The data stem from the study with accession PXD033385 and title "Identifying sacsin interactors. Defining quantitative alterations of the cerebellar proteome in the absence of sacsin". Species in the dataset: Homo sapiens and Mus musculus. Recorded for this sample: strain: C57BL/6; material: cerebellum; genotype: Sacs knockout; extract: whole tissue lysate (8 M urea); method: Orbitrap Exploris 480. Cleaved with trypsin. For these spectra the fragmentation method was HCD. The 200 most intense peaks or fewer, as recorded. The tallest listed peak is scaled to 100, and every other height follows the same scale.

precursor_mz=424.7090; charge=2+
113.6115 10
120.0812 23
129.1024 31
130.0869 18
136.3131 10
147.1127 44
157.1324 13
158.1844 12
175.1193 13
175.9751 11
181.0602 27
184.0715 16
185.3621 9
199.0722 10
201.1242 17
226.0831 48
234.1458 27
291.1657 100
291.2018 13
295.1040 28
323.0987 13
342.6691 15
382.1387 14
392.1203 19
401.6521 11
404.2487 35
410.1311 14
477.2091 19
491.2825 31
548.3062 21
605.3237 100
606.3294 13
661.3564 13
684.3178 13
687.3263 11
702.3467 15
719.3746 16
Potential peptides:
  ENGGSLGSK	confident, 99%
Chemical formula: C33H57N11O15 | Theoretical neutral mass: 847.4036 Da | Precursor mass error: -0.1 ppm | Intensity explained: 60% | Cleavages seen: 8 of 8 | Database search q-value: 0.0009 | Observed mass: 847.403 Da
Assigned peaks: 147.1127 y1, 234.1458 y2, 291.1657 y3, 404.2487 y4, 491.2825 y5, 548.3062 y6, 605.3237 y7, 719.3746 y8, 129.1024 y1-H2O, 130.0869 y1-NH3, 702.3467 y8-NH3, 226.0831 b2-H2O, 201.1242 internal SL, 606.3294 y7 13C